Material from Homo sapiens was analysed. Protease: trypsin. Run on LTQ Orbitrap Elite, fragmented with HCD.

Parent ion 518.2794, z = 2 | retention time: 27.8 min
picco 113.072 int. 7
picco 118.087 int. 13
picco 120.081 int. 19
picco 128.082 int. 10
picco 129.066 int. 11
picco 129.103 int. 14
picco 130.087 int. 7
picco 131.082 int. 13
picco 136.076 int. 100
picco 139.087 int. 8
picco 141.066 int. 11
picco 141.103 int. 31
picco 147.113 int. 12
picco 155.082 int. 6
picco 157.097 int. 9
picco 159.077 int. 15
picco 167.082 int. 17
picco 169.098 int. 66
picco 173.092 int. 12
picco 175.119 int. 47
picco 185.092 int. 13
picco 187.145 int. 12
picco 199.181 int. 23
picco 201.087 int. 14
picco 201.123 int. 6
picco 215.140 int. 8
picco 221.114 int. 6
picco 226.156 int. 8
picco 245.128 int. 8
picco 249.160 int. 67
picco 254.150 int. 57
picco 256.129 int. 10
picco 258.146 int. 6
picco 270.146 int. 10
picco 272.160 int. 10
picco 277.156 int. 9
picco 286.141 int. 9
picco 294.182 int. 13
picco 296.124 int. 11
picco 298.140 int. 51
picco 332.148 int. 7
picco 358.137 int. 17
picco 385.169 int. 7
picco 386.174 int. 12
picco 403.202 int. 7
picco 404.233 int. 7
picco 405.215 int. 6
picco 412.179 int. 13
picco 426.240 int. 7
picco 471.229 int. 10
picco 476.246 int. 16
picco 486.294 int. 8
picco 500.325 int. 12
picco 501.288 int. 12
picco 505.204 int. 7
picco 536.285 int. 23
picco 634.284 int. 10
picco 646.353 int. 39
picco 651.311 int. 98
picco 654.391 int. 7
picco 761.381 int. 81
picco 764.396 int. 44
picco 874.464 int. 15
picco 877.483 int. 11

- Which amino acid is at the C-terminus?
  Lysine, symbol K.

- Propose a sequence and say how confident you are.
  * GTLIDNQFK [99%]

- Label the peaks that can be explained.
  - 120.081: immonium F
- 129.103: y(1)-H2O
- 130.087: y(1)-NH3
- 131.082: a(2)
- 141.066: b(2)-H2O
- 147.113: y(1)
- 159.077: b(2)
- 254.150: b(3)-H2O
- 272.160: b(3)
- 277.156: y(2)-NH3
- 294.182: y(2)
- 358.137: internal-DNQ
- 404.233: y(3)-H2O
- 405.215: y(3)-NH3
- 505.204: internal-DNQF
- 536.285: y(4)
- 634.284: y(5)-NH3
- 651.311: y(5)
- 764.396: y(6)
- 877.483: y(7)
Likely interfering peptide: YLDGLTAER (2+, m/z 519.27): y(1) 175.119, y(4) 476.246, y(6) 646.353, y(7) 761.381, y(8) 874.464